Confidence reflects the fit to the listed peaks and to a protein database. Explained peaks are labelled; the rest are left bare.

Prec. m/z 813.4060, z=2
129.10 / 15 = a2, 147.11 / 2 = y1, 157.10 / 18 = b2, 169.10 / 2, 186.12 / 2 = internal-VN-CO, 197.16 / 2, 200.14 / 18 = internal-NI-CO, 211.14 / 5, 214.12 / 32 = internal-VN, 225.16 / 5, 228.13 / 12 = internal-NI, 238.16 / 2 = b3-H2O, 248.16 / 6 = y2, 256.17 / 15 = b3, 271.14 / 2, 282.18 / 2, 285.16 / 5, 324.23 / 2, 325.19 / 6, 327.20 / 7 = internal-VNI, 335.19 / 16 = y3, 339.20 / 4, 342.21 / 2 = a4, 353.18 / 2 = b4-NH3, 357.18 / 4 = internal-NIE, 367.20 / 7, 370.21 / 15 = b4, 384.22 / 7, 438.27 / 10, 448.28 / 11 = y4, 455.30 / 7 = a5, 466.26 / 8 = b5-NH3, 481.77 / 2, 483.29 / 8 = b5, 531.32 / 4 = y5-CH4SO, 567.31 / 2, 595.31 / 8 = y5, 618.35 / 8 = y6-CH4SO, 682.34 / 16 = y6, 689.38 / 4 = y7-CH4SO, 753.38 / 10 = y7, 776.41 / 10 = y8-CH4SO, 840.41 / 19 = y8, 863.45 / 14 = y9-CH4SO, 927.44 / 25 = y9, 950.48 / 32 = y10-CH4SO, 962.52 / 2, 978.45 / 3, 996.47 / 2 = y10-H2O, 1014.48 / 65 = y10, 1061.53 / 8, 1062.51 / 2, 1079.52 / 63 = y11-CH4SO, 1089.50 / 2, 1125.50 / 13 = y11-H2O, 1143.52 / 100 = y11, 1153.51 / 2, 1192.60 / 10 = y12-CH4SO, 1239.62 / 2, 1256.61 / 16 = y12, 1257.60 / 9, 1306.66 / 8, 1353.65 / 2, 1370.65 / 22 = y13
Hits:
  GVVNIESSSASM[+15.9949]LSTK: firm, 99%
Mods: oxidation on M12
Formula: C66H116N18O27S
Mass error: -0.2 ppm
Cleavages seen: 14 of 15
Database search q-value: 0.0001
Source protein: Cysteine and histidine-rich domain-containing protein (LOC113497396, A0A7E5VX96)
Protein positions: 277-292
Organism: Trichoplusia ni
Neutral mass: 1624.797 Da
Order not fixed by the main ion series: G1-V2

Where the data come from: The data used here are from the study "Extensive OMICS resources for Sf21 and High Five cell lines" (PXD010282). Organisms in this study: Spodoptera frugiperda and Trichoplusia ni. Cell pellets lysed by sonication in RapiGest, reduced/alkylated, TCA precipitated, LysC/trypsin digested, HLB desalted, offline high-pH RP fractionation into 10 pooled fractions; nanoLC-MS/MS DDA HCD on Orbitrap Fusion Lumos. Recorded for this sample: strain: High Five; material: cells; extract: tryptic peptides, high pH reversed-phase prefractionated; method: MaxQuant Andromeda peak list, HCD FTMS. The peptides result from digestion with trypsin. These are deconvoluted peaks, so an ion of higher charge, the precursor included, can appear at its 1+ m/z.